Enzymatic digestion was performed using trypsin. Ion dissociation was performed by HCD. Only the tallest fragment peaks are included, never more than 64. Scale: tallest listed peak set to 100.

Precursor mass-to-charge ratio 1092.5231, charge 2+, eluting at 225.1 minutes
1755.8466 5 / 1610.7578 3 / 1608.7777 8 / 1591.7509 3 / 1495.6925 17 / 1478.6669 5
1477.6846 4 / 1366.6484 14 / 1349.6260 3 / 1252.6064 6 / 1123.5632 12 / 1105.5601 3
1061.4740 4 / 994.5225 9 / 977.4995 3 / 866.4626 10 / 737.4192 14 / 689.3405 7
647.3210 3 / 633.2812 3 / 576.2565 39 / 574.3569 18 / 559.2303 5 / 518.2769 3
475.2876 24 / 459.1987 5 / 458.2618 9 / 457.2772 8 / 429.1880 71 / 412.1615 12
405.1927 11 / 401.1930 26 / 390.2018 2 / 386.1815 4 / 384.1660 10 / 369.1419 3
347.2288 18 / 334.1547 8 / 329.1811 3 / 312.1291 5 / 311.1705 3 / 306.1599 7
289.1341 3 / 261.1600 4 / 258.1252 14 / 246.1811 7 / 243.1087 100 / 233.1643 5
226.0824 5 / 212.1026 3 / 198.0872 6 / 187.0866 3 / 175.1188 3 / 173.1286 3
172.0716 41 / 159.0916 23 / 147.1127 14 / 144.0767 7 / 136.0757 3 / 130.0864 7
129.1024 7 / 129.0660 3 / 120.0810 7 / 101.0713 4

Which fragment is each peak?
147.1127  y1 +K
246.1811  y2 +V
347.2288  y3 +T
475.2876  y4 +Q
574.3569  y5 +V
737.4192  y6 +Y
866.4626  y7 +E
994.5225  y8 +Q
1123.5632  y9 +E
1252.6064  y10 +E
1366.6484  y11 +N
1495.6925  y12 +E
1608.7777  y13 +I
1755.8466  y14 +F
172.0716  b1 +[Carbamyl]-Q
243.1087  b2 +A
429.1880  b3 +W
576.2565  b4 +F
689.3405  b5 +I
1061.4740  b8 +ENE
129.1024  y1-18
130.0864  y1-17
457.2772  y4-18
458.2618  y4-17
977.4995  y8-17
1105.5601  y9-18
1349.6260  y11-17
1477.6846  y12-18
1478.6669  y12-17
1591.7509  y13-17
226.0824  b2-17
412.1615  b3-17
559.2303  b4-17
144.0767  a1
401.1930  a3
233.1643  internal FI-28
258.1252  internal AW
261.1600  internal FI
306.1599  internal WF-28
311.1705  internal VQT-18
329.1811  internal VQT
334.1547  internal WF
390.2018  internal FIE
405.1927  internal AWF
518.2769  internal AWFI
101.0713  immonium Q
120.0810  immonium F
136.0757  immonium Y
159.0916  immonium W

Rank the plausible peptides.
[Carbamyl]-QAWFIENEEQEYVQTVK
Conf.: high, 99%

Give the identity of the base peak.
m/z 243.1087 is identified as b2, representing the first 2 residues (QA), charge 1+.

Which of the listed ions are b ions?
b1, b2, b3, b4, b5 and b8.

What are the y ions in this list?
y1, y2, y3, y4, y5, y6, y7, y8, y9, y10, y11, y12, y13 and y14.